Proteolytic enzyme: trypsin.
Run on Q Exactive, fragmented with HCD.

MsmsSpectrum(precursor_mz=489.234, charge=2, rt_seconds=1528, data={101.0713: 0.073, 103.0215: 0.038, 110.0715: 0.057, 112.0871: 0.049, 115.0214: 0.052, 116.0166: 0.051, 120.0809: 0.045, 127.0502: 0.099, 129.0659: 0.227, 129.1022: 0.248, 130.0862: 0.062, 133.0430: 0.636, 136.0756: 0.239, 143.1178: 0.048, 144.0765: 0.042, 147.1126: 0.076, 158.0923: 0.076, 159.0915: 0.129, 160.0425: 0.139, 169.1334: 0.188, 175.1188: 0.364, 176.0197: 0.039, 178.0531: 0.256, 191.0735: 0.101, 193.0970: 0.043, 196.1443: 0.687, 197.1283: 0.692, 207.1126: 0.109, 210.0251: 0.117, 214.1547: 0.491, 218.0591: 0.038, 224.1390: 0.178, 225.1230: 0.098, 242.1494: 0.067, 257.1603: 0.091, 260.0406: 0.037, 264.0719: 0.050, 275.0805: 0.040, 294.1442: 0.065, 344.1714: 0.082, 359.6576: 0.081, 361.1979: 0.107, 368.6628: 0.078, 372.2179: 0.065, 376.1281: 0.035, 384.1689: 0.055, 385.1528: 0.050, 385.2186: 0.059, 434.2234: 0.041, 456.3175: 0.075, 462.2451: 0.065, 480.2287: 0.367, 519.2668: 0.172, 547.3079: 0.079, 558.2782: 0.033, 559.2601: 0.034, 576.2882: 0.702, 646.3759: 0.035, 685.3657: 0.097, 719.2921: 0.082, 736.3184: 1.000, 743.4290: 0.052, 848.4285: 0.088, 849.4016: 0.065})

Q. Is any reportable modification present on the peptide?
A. Yes. To be listed: carbamidomethylation on C3.

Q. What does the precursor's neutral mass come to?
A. Computed: 976.453 Da. Method: (m/z − 1.00728) × 2.

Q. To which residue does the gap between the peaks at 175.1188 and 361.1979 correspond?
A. That is a gap of 186.0791, so it matches tryptophan (W) (residue mass 186.0793).

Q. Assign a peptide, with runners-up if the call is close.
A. QIC(cam)GGTWR [0.99]

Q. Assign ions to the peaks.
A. 101.07 -> a1 | 112.09 -> imm(R-NH3) | 133.04 -> imm(C(cam)) | 158.09 -> y1-NH3 | 159.09 -> imm(W) | 175.12 -> y1 | 214.15 -> a2 | 218.06 -> int C(cam)G | 224.14 -> b2-H2O | 225.12 -> b2-NH3 | 242.15 -> b2 | 275.08 -> int C(cam)GG | 344.17 -> y2-NH3 | 359.66 -> y6-H2O++ | 361.20 -> y2 | 368.66 -> y6++ | 376.13 -> int C(cam)GGT | 384.17 -> b3-H2O | 385.15 -> b3-NH3 | 462.25 -> y3 | 480.23 -> p-H2O++ | 519.27 -> y4 | 558.28 -> y5-H2O | 559.26 -> y5-NH3 | 576.29 -> y5 | 719.29 -> y6-NH3 | 736.32 -> y6 | 849.40 -> y7

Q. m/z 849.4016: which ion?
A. That's y7 at m/z 849.4016, in other words the last 7 residues (ICGGTWR), charge 1+.

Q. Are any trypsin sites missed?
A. Count: 0.